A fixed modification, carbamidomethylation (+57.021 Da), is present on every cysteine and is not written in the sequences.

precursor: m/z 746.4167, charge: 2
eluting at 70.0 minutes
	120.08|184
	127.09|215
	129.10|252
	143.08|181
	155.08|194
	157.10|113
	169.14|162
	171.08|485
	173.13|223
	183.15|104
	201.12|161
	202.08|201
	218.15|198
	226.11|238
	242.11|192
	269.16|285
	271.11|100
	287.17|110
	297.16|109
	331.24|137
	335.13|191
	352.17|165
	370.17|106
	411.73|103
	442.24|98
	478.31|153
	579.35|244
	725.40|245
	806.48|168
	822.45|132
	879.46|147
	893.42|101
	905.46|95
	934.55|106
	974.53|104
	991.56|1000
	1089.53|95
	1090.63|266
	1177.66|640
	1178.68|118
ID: GGSISVGQNITFIAK
Confidence: 99%
Modified residues: none
Molecular formula: C66H110N18O21
Monoisotopic mass: 1490.8093 Da
Bond coverage: 10 of 14
Protein: Myosin-binding protein C, slow-type isoform X1 (MYBPC1, A0A6J0U5T7)
Position in protein: 117-131
Precursor neutral mass: 1490.819 Da
Residues whose order the peaks leave open: G1-S3, N9-I10, A14-K15
Explained peaks: 120.08 is F immonium | 129.10 is y(1)-18 | 157.10 is internal VG | 201.12 is y(2)-17 | 202.08 is b(3) | 218.15 is y(2) | 297.16 is b(4)-18 | 331.24 is y(3) | 478.31 is y(4) | 579.35 is y(5) | 806.48 is y(7) | 934.55 is y(8) | 974.53 is y(9)-17 | 991.56 is y(9) | 1090.63 is y(10) | 1177.66 is y(11)

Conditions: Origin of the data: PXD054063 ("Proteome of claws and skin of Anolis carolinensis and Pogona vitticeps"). Organisms in this study: Anolis carolinensis and Pogona vitticeps. The sample: material: back skin. Proteins were proteolysed with trypsin. The instrument was Orbitrap Exploris 480, and the fragmentation method was HCD.